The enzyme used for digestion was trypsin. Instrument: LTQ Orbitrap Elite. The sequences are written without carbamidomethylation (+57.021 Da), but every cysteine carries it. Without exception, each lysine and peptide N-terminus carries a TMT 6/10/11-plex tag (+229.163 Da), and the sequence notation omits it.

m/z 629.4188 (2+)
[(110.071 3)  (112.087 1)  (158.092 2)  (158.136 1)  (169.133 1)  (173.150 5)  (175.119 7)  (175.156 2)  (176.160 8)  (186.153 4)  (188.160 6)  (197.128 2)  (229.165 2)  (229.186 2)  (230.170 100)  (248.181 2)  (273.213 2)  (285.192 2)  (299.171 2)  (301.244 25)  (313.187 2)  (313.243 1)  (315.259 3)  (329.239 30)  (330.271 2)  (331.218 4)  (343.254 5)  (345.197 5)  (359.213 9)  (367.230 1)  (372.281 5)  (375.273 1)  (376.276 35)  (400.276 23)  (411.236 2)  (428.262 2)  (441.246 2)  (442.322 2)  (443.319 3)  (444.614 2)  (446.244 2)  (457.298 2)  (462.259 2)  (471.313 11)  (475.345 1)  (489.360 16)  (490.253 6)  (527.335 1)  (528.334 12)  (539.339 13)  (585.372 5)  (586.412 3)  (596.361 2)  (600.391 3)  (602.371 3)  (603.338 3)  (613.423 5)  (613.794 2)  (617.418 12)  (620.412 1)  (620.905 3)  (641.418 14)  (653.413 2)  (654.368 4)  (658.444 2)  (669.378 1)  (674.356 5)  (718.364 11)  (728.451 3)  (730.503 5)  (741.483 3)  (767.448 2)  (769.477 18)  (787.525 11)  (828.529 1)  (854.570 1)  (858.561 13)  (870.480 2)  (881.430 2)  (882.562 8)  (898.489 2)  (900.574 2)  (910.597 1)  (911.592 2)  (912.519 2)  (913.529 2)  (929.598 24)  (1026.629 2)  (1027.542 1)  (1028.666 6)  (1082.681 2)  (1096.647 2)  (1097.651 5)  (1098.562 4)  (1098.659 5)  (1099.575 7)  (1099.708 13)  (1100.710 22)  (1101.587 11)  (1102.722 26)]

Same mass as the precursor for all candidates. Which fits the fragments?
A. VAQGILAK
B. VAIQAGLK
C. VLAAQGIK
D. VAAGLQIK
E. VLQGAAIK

D
How many b and y ions does each candidate match? 8 for A, 10 for B, 7 for C, 14 for D and 7 for E.

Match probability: 99%
Peak labels: whole tag (230.17) | internal GLQ (299.17) | a(1)+ (301.24) | internal AAGL (313.19) | b(1)+ (329.24) | a(2)+ (372.28) | y(1)+ (376.28) | b(2)+ (400.28) | a(3)+ (443.32) | b(3)+ (471.31) | y(2)+ (489.36) | b(4)+ (528.33) | y(3)-NH3+ (600.39) | a(5)+ (613.42) | y(3)+ (617.42) | p-H2O++ (620.41) | p-NH3++ (620.91) | b(5)+ (641.42) | y(4)+ (730.50) | a(6)+ (741.48) | b(6)+ (769.48) | y(5)+ (787.53) | a(7)+ (854.57) | y(6)+ (858.56) | b(7)+ (882.56) | y(7)+ (929.60)